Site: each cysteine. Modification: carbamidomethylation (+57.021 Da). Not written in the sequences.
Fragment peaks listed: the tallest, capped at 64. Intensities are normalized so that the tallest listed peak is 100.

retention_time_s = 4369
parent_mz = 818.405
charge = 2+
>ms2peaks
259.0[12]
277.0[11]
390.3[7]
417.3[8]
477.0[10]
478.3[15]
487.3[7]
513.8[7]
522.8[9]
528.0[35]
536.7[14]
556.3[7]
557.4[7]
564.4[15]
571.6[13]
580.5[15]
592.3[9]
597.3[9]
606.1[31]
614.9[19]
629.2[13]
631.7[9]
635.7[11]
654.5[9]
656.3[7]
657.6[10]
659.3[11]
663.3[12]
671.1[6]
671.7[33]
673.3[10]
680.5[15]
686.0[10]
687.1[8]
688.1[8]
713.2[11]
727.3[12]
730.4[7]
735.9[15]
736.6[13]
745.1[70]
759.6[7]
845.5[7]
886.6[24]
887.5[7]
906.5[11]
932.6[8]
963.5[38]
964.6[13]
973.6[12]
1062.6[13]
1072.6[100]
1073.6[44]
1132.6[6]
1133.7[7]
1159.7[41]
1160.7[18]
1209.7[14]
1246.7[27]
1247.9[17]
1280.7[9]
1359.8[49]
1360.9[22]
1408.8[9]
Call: NLGAAM(ox)VGRSVSSLEE (confidence 0.99)
Modifications: oxidation on M6; Chemical formula: C66H114N20O26S; Calculated monoisotopic mass: 1634.7934 Da; Share of listed intensity explained: 60%; Order taken from the database: N1-L2, G3-A4
Interpreted peaks: y3 at 390.3, y5 at 564.4, y6 at 663.3, y8 at 906.5, y9 at 963.5, y10 at 1062.6, y11 at 1209.7, y12 at 1280.7, y14 at 1408.8, b7 at 673.3, b8 at 730.4, b9 at 886.6, b10 at 973.6, b10(2+) at 487.3, b11 at 1072.6, b12 at 1159.7, b12(2+) at 580.5, b13 at 1246.7, b14 at 1359.8, b14(2+) at 680.5, b15(2+) at 745.1, b6-H2O at 556.3, b7-NH3 at 656.3, b9 13C at 887.5, y9 13C at 964.6, b11 13C at 1073.6, b12 13C at 1160.7, b13 13C at 1247.9, b14 13C at 1360.9

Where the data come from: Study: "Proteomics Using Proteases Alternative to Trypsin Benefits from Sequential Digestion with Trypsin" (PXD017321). This one is from Schizosaccharomyces pombe OY26. Sample conditions: strain: oy26; material: whole cell lysate; extract: in-gel digest with GluC. Digest: Glu-C. The instrument was LTQ Orbitrap Elite, and the fragmentation method was CID. Fragments were measured at unit resolution, so match them within 0.5 m/z.